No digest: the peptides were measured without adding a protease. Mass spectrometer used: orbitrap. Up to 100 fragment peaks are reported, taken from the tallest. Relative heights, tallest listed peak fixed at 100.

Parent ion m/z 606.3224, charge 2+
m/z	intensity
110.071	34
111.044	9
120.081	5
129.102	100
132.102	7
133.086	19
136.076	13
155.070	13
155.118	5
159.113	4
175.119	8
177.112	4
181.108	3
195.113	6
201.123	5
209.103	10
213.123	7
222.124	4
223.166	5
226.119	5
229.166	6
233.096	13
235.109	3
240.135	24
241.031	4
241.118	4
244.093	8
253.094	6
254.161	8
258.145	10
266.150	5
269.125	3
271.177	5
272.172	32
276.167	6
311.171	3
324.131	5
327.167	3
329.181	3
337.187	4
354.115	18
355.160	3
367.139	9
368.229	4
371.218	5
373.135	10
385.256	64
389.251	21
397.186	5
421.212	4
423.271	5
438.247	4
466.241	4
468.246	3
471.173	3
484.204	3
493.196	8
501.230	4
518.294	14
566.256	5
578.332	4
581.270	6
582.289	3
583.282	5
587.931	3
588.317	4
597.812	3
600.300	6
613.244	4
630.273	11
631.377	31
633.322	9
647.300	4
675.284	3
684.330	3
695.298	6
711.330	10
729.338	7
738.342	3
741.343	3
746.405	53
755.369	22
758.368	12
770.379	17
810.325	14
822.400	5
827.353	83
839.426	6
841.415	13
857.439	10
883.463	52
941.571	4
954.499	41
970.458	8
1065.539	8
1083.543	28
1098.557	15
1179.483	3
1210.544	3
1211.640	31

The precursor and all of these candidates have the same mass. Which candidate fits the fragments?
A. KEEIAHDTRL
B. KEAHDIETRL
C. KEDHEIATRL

It's B: KEAHDIETRL.

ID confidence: high, 99%
Marked peaks: [(746.405, "y6+"), (883.463, "y7+"), (954.499, "y8+"), (110.071, "imm(H)"), (631.377, "y5+"), (1211.640, "precursor+"), (1083.543, "y9+"), (240.135, "b2-H2O+"), (389.251, "y3+"), (518.294, "y4+"), (258.145, "b2+"), (1065.539, "y9-H2O+"), (132.102, "y1+"), (581.270, "b5+"), (324.131, "internal-AHD"), (271.177, "y2-NH3+"), (241.118, "b2-NH3+"), (438.247, "a4+"), (466.241, "b4+"), (329.181, "b3+"), (311.171, "b3-H2O+"), (597.812, "precursor-NH3++")]